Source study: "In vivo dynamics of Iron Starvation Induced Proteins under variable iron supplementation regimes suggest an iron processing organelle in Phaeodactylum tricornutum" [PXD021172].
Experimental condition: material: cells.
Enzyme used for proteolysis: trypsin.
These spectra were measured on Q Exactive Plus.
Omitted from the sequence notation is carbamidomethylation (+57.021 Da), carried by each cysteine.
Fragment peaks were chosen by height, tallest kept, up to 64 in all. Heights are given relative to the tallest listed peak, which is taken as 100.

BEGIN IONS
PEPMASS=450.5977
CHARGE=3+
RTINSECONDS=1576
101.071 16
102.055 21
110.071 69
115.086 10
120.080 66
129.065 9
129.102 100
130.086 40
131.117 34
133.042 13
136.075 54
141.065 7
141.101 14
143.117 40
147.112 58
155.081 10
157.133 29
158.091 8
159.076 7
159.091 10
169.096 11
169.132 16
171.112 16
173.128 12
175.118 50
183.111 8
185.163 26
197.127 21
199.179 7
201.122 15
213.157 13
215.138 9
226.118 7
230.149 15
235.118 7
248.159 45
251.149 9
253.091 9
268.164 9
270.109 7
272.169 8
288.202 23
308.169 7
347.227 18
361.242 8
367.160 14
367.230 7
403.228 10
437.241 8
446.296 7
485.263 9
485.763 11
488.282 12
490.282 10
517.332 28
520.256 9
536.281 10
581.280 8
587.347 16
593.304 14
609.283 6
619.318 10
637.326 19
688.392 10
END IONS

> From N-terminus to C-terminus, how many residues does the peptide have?
Peptide length = 13 residues.

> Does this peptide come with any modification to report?
No reportable modification.

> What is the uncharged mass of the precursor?
1348.771 Da [(m/z − 1.00728) × 3].

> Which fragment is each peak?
{"y1 +K": 147.112, "y2 +T": 248.159, "y3 +V": 347.227, "y4 +V": 446.296, "y5 +A": 517.332, "b2 +VL": 213.157, "b5 +HDA": 536.281, "b6 +T": 637.326, "y1-H2O": 129.102, "y1-NH3": 130.086, "y2-H2O": 230.149, "y4-NH3 2+": 215.138, "b6-H2O": 619.318, "a2": 185.163, "internal PVA": 268.164, "internal PVAV": 367.230, "imm H": 110.071}

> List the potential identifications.
VLHDATPVAVVTK, probability 99%